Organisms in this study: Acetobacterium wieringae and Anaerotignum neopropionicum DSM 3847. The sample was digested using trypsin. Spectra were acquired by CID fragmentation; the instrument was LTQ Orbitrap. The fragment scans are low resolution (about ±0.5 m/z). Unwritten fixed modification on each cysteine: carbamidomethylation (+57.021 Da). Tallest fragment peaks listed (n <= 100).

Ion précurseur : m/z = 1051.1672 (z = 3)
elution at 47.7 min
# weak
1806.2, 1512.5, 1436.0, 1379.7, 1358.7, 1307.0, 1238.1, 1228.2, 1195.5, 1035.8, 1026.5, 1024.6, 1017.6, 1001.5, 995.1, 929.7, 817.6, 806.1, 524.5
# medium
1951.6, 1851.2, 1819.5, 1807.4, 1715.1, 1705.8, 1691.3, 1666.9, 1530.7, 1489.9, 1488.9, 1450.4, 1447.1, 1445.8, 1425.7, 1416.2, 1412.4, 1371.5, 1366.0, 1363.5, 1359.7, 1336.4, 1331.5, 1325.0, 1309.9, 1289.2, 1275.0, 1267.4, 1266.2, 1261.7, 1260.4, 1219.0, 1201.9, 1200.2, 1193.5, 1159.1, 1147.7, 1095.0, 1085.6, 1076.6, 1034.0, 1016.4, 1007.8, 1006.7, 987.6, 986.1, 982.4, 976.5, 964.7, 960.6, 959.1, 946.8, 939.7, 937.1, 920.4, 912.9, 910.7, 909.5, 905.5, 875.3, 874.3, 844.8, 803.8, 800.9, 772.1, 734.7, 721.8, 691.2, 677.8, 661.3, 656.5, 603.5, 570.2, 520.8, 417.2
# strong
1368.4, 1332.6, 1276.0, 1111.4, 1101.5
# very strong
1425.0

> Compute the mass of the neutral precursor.
3150.480 Da, from (m/z − 1.00728) × 3.

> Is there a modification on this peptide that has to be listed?
Affirmative: oxidation on M20 and oxidation on M21.

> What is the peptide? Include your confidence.
AYPDRENIAAVTALGYDGYM[Oxidation]M[Oxidation]TLDAIER, probability 99%

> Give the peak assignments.
mz,ion
1425.0,b26 2+
1101.5,b10
1368.4,b25 2+
1111.4,y9
1332.6,b24 2+
1095.0,b20 2+
603.5,y5 or b5
772.1,b15 2+
1159.1,b21-H2O 2+
964.7,y8
976.5,y17 2+
1705.8,b16
1201.9,y22-H2O 2+
417.2,y3
939.7,b18 2+
1666.9,y14
817.6,y7